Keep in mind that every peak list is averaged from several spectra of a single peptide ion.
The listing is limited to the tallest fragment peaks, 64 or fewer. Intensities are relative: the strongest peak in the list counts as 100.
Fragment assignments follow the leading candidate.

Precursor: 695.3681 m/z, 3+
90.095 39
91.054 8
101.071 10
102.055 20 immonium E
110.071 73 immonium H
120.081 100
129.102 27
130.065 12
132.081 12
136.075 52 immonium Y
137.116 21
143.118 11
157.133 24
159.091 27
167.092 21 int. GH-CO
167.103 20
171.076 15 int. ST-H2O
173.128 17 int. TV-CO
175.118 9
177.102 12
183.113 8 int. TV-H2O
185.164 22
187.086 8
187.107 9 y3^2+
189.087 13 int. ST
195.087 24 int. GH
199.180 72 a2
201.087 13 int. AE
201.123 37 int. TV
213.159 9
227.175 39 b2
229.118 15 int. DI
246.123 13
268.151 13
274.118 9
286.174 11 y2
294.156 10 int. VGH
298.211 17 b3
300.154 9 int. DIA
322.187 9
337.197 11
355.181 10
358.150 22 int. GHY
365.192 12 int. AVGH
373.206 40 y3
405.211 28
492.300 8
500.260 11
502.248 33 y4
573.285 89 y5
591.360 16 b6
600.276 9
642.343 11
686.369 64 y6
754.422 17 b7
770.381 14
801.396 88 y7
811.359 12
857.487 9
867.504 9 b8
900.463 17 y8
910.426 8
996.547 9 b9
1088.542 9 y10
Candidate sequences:
#1 LLAVGHYLESTVDIAESTR(+10) 0.99
Modified residues: a heavy SILAC label on R19 | Formula: C85[13C]6H148N20[15N]4O31 | Explained intensity: 62% | Protein match: Bifunctional aspartokinase/homoserine dehydrogenase 1 (thrA, P00561) | Protein positions: 154-172 | Order not fixed by the main ion series: V4-H6, S10-T11, T18-R19

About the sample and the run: Species: Escherichia coli. Spectra were acquired by HCD fragmentation.